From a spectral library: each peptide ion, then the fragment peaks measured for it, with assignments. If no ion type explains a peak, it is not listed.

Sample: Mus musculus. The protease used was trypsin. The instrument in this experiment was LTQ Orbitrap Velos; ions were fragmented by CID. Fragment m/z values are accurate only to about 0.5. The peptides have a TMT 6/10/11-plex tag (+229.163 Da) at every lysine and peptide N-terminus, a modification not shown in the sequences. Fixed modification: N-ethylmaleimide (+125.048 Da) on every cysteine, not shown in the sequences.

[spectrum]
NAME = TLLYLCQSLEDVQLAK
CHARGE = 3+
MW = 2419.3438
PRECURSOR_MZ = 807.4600
peak_mz,RelativeIntensity,assignment
987.82,1.00,b14 2+
1023.36,0.57,b15 2+
867.20,0.32,b12 2+
447.35,0.30,y2
988.54,0.29,y14 2+
376.27,0.19,y1
688.46,0.15,y4
686.61,0.13,b9-H2O 2+
560.37,0.12,y3
760.12,0.11,b10 2+
833.49,0.08,b5
448.24,0.07,y2 13C
689.45,0.07,y4 13C
931.23,0.05,b13 2+
834.48,0.05,b5 13C
561.39,0.05,y3 13C
695.63,0.04,b9 2+
377.28,0.04,y1 13C
720.37,0.04,b4
902.54,0.04,y6
638.95,0.04,b8 2+
557.37,0.03,b3
1031.57,0.03,y7
721.43,0.02,b4 13C
1189.63,0.02,b7
1061.59,0.02,b6
1518.79,0.02,b10
ID confidence: 99%

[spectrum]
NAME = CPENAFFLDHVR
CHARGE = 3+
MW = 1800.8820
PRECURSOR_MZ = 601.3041
peak_mz,RelativeIntensity,assignment
573.36,1.00,b7-H2O 2+
786.41,0.48,y6
869.34,0.41,b5
639.34,0.33,y5
526.27,0.25,y4
435.30,0.20,b5 2+
798.32,0.19,b4
1016.41,0.18,b6
393.86,0.14,y6 2+
933.39,0.13,y7
467.24,0.13,y7 2+
411.16,0.11,y3
814.23,0.11,b11 2+
508.79,0.10,b6 2+
787.46,0.09,y6 13C
458.14,0.09,b1
684.27,0.08,b3
870.35,0.06,b5 13C
799.19,0.06,b4 13C
764.94,0.06,b10 2+
640.28,0.05,y5 13C
1163.45,0.05,b7
685.30,0.04,b3 13C
ID confidence: 99%

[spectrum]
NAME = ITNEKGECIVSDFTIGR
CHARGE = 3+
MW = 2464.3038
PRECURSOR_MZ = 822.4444
peak_mz,RelativeIntensity,assignment
936.89,1.00,b12 2+
593.33,0.61,y5
1062.18,0.54,y16 2+
730.02,0.30,b8 2+
795.27,0.22,y7
786.47,0.20,b9 2+
1146.28,0.20,b16 2+
594.28,0.19,y5 13C
1011.80,0.14,y15 2+
889.87,0.14,y13 2+
816.56,0.14,precursor-H2O 3+
ID confidence: 98%